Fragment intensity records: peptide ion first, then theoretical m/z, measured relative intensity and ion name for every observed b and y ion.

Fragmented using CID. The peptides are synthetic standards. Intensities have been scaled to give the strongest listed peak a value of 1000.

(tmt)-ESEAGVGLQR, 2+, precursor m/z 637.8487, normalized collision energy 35
286.679=120 = y5++|303.178=50 = y2+|359.213=450 = b1+|416.262=90 = y3+|446.245=190 = b2+|
473.283=260 = y4+|572.352=110 = y5+|575.287=950 = b3+|646.325=200 = b4+|700.410=1000 = y7+|
703.346=550 = b5+|802.414=750 = b6+|829.453=200 = y8+|859.436=690 = b7+|916.485=820 = y9+|
972.520=500 = b8+|1100.578=520 = b9+

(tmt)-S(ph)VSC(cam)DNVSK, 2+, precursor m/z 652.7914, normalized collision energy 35
234.145=340 = y2+|281.645=20 = y5++|333.213=130 = y3+|397.169=340 = b1+|405.177=20 = y7++|
447.256=1000 = y4+|454.711=50 = y8++|496.237=210 = b2+|562.283=230 = y5+|583.269=250 = b3+|
722.314=200 = y6+|743.300=110 = b4+|809.346=270 = y7+|858.327=910 = b5+|908.414=290 = y8+|
972.370=340 = b6+|1071.438=480 = b7+|1158.470=30 = b8+

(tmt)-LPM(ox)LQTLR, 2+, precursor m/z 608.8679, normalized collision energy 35
175.119=50 = y1+|288.203=30 = y2+|315.700=260 = y5++|343.254=970 = b1+|389.251=40 = y3+|
437.744=30 = y7++|517.309=10 = y4+|587.342=230 = b3+|630.393=50 = y5+|700.427=60 = b4+|
777.429=20 = y6+|828.485=90 = b5+|874.482=1000 = y7+|929.533=50 = b6+|1042.617=90 = b7+

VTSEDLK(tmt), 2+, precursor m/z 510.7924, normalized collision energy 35
201.123=150 = b2+|288.155=90 = b3+|367.218=10 = y4++|376.276=1000 = y1+|410.734=410 = y5++|
417.198=170 = b4+|461.258=150 = y6++|489.360=540 = y2+|532.225=150 = b5+|604.387=400 = y3+|
645.309=290 = b6+|733.429=180 = y4+|820.461=560 = y5+|921.509=20 = y6+

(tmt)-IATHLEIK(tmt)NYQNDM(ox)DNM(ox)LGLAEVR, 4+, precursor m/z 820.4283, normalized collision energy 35
274.187=138 = y2+|326.703=62 = b4++|343.254=31 = b1+|383.245=62 = b5++|403.230=108 = y3+|
414.291=15 = b2+|447.766=154 = b6++|455.627=108 = b8+++|474.267=231 = y4+|493.641=77 = b9+++|
504.308=46 = b7++|509.771=31 = y9++|515.339=31 = b3+|547.996=108 = b10+++|587.351=108 = y5+|
590.682=92 = b11+++|628.696=185 = b12+++|640.802=62 = y11++|644.373=584 = y6+|652.398=77 = b4+|
667.039=308 = b13+++|682.937=108 = b8++|698.316=77 = y12++|716.050=200 = b14+++|739.958=108 = b9++|
754.393=292 = b15+++|755.337=138 = y13++|757.457=354 = y7+|758.035=123 = y17+++|765.482=62 = b5+|
792.407=431 = b16+++|795.729=215 = y18+++|841.419=1000 = b17+++|876.438=92 = y20+++|879.114=400 = b18+++|
885.519=292 = b11++|894.525=31 = b6+|898.121=369 = b19+++|900.898=31 = y15++|904.492=108 = y8+|
922.125=31 = y21+++|935.815=308 = b20+++|942.541=185 = b12++|955.807=31 = y22+++|957.920=31 = y16++|
1000.054=62 = b13++|1002.509=338 = b22+++|1007.609=15 = b7+|1018.535=77 = y9+|1035.531=108 = b23+++|
1073.572=92 = b14++|1131.085=77 = b15++|1133.562=62 = y10+|1136.549=92 = y17++|1188.107=15 = b16++|
1193.091=15 = y18++|1257.612=77 = y19++|1280.597=31 = y11+|1314.154=31 = y20++|1509.667=15 = y13+

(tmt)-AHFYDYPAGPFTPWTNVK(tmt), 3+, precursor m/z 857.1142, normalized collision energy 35
301.207=20 = b1+|345.721=20 = y4++|376.276=214 = y1+|432.216=61 = b5++|438.266=41 = b2+|
438.761=10 = y5++|475.344=82 = y2+|487.287=265 = y6++|513.748=71 = b6++|537.811=71 = y7++|
562.274=82 = b7++|585.335=31 = b3+|589.387=163 = y3+|597.793=51 = b8++|611.345=10 = y8++|
626.303=204 = b9++|659.871=255 = y9++|674.830=51 = b10++|688.382=245 = y10++|690.435=214 = y4+|
723.901=41 = y11++|748.398=347 = b4+|772.427=398 = y12++|798.888=663 = b12++|847.414=31 = b13++|
863.425=102 = b5+|876.514=102 = y5+|911.472=31 = y14++|940.454=112 = b14++|973.567=1000 = y6+|
990.978=20 = b15++|993.004=41 = y15++|1026.488=388 = b6+|1047.999=41 = b16++|1066.538=31 = y16++|
1074.615=143 = y7+|1097.533=204 = b17++|1123.541=20 = b7+|1135.068=20 = y17++|1194.578=173 = b8+|
1221.683=31 = y8+|1251.600=184 = b9+|1318.736=51 = y9+|1375.757=20 = y10+|1495.721=20 = b11+|
1543.847=10 = y12+|1596.768=61 = b12+

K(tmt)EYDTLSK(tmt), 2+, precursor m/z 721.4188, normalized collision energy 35
376.276=230 = y1+|433.727=20 = b5++|463.308=130 = y2+|478.269=10 = y6++|487.308=190 = b2+|
490.269=20 = b6++|542.790=20 = y7++|576.392=100 = y3+|650.371=70 = b3+|677.440=1000 = y4+|
765.398=790 = b4+|792.466=80 = y5+|866.446=60 = b5+|955.530=170 = y6+|979.530=70 = b6+|
1066.562=100 = b7+|1084.572=80 = y7+

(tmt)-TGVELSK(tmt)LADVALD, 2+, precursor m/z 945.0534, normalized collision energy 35
487.308=20 = b3+|587.366=70 = b7++|616.350=60 = b4+|643.908=90 = b8++|679.426=110 = b9++|
701.903=20 = y11++|716.383=10 = y7+|729.434=50 = b5+|736.940=1000 = b10++|786.474=410 = b11++|
816.466=30 = b6+|821.993=690 = b12++|878.535=560 = b13++|1073.640=10 = y8+|1160.672=20 = y9+|
1173.724=10 = b7+|1273.756=20 = y10+|1286.808=10 = b8+

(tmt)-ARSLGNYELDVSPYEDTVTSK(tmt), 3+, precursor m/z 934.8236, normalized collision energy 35
376.276=50 = y1+|463.308=80 = y2+|560.801=90 = b8++|564.355=300 = y3+|617.343=50 = b9++|
634.832=50 = y9++|657.424=10 = b4+|663.424=90 = y4+|674.857=1000 = b10++|678.348=40 = y10++|
724.391=310 = b11++|764.472=160 = y5+|767.907=240 = b12++|785.396=10 = y12++|816.433=30 = b13++|
828.489=20 = b6+|879.498=130 = y6+|897.965=90 = b14++|962.486=140 = b15++|991.552=20 = b7+|
1008.541=70 = y7+|1020.000=280 = b16++|1070.523=120 = b17++|1120.595=230 = b8+|1170.581=70 = b19++|
1171.604=80 = y8+|1173.581=20 = y19++|1214.098=30 = b20++|1233.679=30 = b9+|1251.632=20 = y20++|
1268.657=280 = y9+|1348.706=60 = b10+|1355.689=150 = y10+|1447.774=70 = b11+|1454.758=120 = y11+|
1534.806=100 = b12+|1569.785=20 = y12+

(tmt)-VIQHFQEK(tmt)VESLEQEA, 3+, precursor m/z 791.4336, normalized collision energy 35
329.239=108 = b1+|347.156=46 = y3+|354.224=108 = b4++|427.758=77 = b5++|442.323=46 = b2+|
476.199=31 = y4+|491.787=108 = b6++|556.309=62 = b7++|570.381=200 = b3+|589.283=308 = y5+|
631.346=15 = y9++|676.315=1000 = y6+|695.867=169 = y10++|707.440=246 = b4+|734.937=569 = b8++|
759.896=231 = y11++|784.472=15 = b9++|805.357=31 = y7+|833.430=108 = y12++|848.993=815 = b10++|
854.509=62 = b5+|892.509=154 = b11++|901.960=77 = y13++|904.426=46 = y8+|949.051=585 = b12++|
965.989=46 = y14++|982.567=62 = b6+|1013.572=1000 = b13++|1022.531=31 = y15++|1077.602=277 = b14++|
1111.610=31 = b7+|1261.684=15 = y9+|1390.726=15 = y10+

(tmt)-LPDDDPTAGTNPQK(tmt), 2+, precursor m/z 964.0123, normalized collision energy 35
343.254=140 = b1+|376.276=60 = y1+|504.334=10 = y2+|555.334=160 = b3+|571.822=20 = y9++|
601.387=270 = y3+|670.361=390 = b4+|715.430=80 = y4+|785.388=860 = b5+|792.889=90 = y13++|
816.478=30 = y5+|873.499=150 = y6+|944.536=60 = y7+|983.488=20 = b7+|1045.584=30 = y8+|
1054.525=50 = b8+|1111.547=20 = b9+|1142.637=1000 = y9+|1212.595=20 = b10+|1257.664=320 = y10+|
1326.637=110 = b11+|1372.691=140 = y11+|1551.749=30 = b13+|1584.770=250 = y13+